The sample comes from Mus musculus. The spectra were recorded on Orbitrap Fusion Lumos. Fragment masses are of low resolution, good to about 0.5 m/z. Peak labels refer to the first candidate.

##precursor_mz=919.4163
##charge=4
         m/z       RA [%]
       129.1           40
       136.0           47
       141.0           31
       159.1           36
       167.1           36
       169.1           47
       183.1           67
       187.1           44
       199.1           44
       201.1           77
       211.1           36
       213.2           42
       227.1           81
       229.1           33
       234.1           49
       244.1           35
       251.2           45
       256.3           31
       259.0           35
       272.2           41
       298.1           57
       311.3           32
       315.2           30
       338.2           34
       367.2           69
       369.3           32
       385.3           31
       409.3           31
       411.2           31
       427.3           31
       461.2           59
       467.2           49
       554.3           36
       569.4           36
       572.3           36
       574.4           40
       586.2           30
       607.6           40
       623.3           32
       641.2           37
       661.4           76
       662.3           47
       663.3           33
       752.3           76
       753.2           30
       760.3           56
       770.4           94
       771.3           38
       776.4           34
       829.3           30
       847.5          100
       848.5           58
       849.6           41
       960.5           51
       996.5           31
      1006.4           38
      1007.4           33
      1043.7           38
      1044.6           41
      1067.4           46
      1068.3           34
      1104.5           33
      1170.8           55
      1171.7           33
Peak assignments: none made
Candidate: no confident match